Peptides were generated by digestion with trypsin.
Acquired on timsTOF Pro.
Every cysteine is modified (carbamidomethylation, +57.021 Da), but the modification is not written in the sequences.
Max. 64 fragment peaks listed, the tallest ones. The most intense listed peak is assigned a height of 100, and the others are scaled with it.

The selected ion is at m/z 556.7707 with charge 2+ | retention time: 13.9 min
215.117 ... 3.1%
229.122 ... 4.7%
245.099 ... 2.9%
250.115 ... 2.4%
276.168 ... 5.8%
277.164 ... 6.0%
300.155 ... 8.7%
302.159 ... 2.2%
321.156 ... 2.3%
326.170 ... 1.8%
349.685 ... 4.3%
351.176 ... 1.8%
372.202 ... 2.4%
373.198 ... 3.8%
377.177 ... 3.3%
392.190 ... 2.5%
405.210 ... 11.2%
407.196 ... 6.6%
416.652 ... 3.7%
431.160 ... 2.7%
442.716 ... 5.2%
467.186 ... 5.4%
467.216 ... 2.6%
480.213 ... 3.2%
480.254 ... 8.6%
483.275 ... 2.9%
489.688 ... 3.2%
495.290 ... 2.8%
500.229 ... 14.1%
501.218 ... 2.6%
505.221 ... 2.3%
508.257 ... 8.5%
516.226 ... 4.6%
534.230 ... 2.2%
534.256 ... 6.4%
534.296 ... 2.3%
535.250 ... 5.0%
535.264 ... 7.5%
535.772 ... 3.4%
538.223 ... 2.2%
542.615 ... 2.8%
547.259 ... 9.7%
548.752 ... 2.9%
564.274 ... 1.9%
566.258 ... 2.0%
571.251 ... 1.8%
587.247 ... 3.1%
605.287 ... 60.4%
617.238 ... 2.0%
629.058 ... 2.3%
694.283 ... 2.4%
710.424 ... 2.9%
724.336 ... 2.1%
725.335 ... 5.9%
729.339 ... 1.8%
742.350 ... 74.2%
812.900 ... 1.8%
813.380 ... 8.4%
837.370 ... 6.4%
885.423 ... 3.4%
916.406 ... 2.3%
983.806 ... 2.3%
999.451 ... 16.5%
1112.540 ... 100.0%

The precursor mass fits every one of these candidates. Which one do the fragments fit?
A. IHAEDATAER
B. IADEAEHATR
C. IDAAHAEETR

IDAAHAEETR, option C. Matched b and y ion counts: 3 for A, 7 for B and 14 for C.

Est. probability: 99%
What each peak is: 229.122 (b(2)) | 276.168 (y(2)) | 300.155 (b(3)) | 351.176 (internal-AAHA) | 405.210 (y(3)) | 407.196 (y(7)^2+) | 442.716 (y(8)^2+) | 467.186 (internal-HAEE) | 480.254 (a(5)) | 500.229 (y(9)^2+) | 508.257 (b(5)) | 534.256 (y(4)) | 605.287 (y(5)) | 724.336 (y(6)-H2O) | 742.350 (y(6)) | 813.380 (y(7)) | 837.370 (b(8)) | 999.451 (y(9)) | 1112.540 (precursor)